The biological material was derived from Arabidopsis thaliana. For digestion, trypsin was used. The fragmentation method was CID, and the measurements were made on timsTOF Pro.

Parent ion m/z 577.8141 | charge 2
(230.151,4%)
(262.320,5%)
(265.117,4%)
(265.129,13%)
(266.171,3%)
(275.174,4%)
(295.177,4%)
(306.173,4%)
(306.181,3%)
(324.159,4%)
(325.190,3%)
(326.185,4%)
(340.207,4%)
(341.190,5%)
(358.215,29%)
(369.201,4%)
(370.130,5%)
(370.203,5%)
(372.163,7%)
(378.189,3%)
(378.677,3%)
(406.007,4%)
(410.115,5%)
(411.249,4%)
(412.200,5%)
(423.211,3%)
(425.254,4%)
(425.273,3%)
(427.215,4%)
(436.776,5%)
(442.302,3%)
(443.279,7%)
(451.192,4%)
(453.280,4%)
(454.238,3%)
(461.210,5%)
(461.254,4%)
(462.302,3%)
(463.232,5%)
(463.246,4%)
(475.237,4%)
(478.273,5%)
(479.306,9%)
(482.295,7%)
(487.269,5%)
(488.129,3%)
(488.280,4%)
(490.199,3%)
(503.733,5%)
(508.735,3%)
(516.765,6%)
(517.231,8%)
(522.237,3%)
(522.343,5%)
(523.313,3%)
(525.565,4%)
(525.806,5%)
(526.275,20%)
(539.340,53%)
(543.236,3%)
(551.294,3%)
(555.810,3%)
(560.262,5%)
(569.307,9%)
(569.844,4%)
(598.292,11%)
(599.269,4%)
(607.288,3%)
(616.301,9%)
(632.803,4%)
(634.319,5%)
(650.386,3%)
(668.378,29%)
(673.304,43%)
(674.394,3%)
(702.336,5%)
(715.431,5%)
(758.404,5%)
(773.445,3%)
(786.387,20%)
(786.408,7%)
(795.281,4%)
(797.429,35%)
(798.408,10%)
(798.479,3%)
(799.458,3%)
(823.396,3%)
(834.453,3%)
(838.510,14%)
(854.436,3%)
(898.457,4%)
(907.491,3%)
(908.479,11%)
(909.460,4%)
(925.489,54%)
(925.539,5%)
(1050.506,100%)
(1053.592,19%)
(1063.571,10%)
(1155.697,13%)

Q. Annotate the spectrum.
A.
539.340: y5
668.378: y6
797.429: y7
925.489: y8
463.246: y8^2+
1053.592: y9
230.151: b2
358.215: b3
616.301: b5
909.460: b8
425.254: y4-NH3
326.185: y6-NH3^2+
907.491: y8-H2O
454.238: y8-H2O^2+
340.207: b3-H2O
341.190: b3-NH3
598.292: b5-H2O
599.269: b5-NH3
569.307: precursor-NH3^2+
324.159: int. EPP

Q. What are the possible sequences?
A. TKQEEPPVAR
Estimated confidence: 98%